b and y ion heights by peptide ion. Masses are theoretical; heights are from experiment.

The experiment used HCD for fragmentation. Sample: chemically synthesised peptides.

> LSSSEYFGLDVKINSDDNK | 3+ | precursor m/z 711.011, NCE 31
• 147.113;57 y1
• 201.123;92 b2
• 261.156;65 y2
• 376.183;20 y3
• 467.235;12 y8^2+
• 516.770;33 y9^2+
• 574.283;12 y10^2+
• 578.242;13 y5
• 659.336;59 y12^2+
• 692.285;64 y6
• 732.870;88 y13^2+
• 805.369;66 y7
• 814.402;100 y14^2+
• 878.923;36 y15^2+
• 922.439;49 y16^2+
• 933.464;45 y8
• 965.955;92 y17^2+
• 1009.471;77 y18^2+
• 1032.532;33 y9
• 1147.559;37 y10
• 1260.643;13 y11
• 1317.664;59 y12
• 1326.658;7 b12
• 1464.733;32 y13

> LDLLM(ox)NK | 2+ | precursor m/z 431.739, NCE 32
• 147.113;13 y1
• 229.118;93 b2
• 261.156;61 y2
• 317.683;5 y5^2+
• 342.202;32 b3
• 408.191;92 y3
• 521.275;90 y4
• 634.359;96 y5
• 749.386;100 y6

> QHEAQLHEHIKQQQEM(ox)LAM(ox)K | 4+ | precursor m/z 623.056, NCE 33
• 147.113;100 y1
• 266.125;31 b2
• 294.148;100 y2
• 365.185;70 y3
• 395.167;10 b3
• 466.204;29 b4
• 478.269;24 y4
• 493.920;28 b12^3+
• 536.606;40 b13^3+
• 549.273;8 y13^3+
• 579.292;30 b14^3+
• 594.959;16 y14^3+
• 612.299;14 b10^2+
• 625.305;62 y5
• 632.654;36 y15^3+
• 676.347;40 b11^2+
• 699.019;59 y17^3+
• 709.013;12 b17^3+
• 742.033;76 y18^3+
• 754.347;67 y6
• 758.884;61 y12^2+
• 787.719;14 y19^3+
• 823.405;42 y13^2+
• 882.406;40 y7
• 891.935;14 y14^2+
• 948.477;14 y15^2+
• 1010.465;11 y8

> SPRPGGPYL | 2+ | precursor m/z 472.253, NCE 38
• 132.102;18 y1
• 185.092;1 b2
• 248.137;1 b5^2+
• 276.648;4 b6^2+
• 295.165;1 y2
• 325.174;15 b7^2+
• 341.193;8 b3
• 392.218;1 y3
• 406.706;1 b8^2+
• 438.246;1 b4
• 495.267;4 b5
• 552.289;100 b6
• 603.314;1 y6
• 649.342;3 b7
• 759.415;2 y7
• 812.405;10 b8
• 856.468;1 y8

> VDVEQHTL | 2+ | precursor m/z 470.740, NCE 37
• 132.102;5 y1
• 215.103;100 b2
• 233.150;17 y2
• 314.171;5 b3
• 370.208;79 y3
• 498.267;14 y4
• 627.310;22 y5
• 726.378;18 y6
• 841.405;22 y7

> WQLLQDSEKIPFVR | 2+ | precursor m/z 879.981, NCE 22
• 175.119;24 y1
• 315.145;28 b2
• 428.229;26 b3
• 518.309;100 y4
• 631.393;21 y5
• 722.912;49 y12^2+
• 784.399;17 b6
• 786.941;16 y13^2+
• 975.562;13 y8
• 1000.473;12 b8
• 1090.589;16 y9
• 1218.648;28 y10
• 1241.652;75 b10
• 1331.732;13 y11

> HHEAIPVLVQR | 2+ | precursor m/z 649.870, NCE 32
• 175.119;12 y1
• 275.125;67 b2
• 303.178;2 y2
• 343.174;1 b6^2+
• 356.229;1 y6^2+
• 402.246;2 y3
• 404.168;7 b3
• 449.251;1 b8^2+
• 475.205;10 b4
• 515.330;3 y4
• 581.341;49 y10^2+
• 588.289;15 b5
• 614.398;2 y5
• 711.451;83 y6
• 784.410;2 b7
• 824.535;16 y7
• 895.572;54 y8
• 897.494;2 b8
• 996.562;1 b9
• 1024.615;100 y9
• 1161.674;15 y10

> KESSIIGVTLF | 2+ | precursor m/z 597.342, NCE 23
• 166.086;52 y1
• 258.145;4 b2
• 279.170;47 y2
• 345.177;2 b3
• 358.203;2 b7^2+
• 380.218;37 y3
• 407.737;9 b8^2+
• 432.209;2 b4
• 458.261;48 b9^2+
• 479.286;3 y4
• 514.803;16 b10^2+
• 536.308;18 y5
• 545.293;21 b5
• 649.392;15 y6
• 658.377;57 b6
• 715.398;9 b7
• 762.476;1 y7
• 814.467;93 b8
• 915.515;100 b9
• 1028.599;68 b10

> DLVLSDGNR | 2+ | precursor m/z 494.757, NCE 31
• 175.119;3 y1
• 229.118;72 b2
• 289.162;1 y2
• 328.187;25 b3
• 331.167;1 y6^2+
• 346.183;29 y3
• 380.701;1 y7^2+
• 441.271;1 b4
• 461.210;9 y4
• 548.242;70 y5
• 661.326;100 y6
• 760.395;41 y7

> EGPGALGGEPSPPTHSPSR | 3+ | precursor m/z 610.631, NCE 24
• 175.119;2 y1
• 187.071;2 b2
• 284.124;1 b3
• 292.151;1 y5^2+
• 341.146;2 b4
• 359.204;2 y3
• 391.201;1 y7^2+
• 412.183;8 b5
• 439.728;24 y8^2+
• 446.236;2 y4
• 525.267;8 b6
• 531.770;32 y10^2+
• 582.288;3 b7
• 583.295;2 y5
• 596.291;2 y11^2+
• 624.802;16 y12^2+
• 639.310;1 b8
• 653.313;100 y13^2+
• 709.855;66 y14^2+
• 745.373;11 y15^2+
• 768.352;2 b9
• 773.884;6 y16^2+
• 781.395;4 y7
• 822.410;3 y17^2+
• 878.448;6 y8
• 952.437;2 b11
• 965.480;1 y9
• 1062.533;5 y10

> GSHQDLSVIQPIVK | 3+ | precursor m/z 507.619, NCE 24
• 145.061;2 b2
• 147.113;17 y1
• 246.181;6 y2
• 319.648;7 b6^2+
• 349.234;31 y6^2+
• 363.164;9 b7^2+
• 398.768;10 y7^2+
• 410.178;4 b4
• 412.698;11 b8^2+
• 456.318;80 y4
• 525.205;13 b5
• 533.270;4 b10^2+
• 584.377;48 y5
• 638.289;23 b6
• 697.461;100 y6
• 725.321;44 b7
• 796.529;20 y7
• 824.390;37 b8
• 883.561;18 y8
• 937.474;6 b9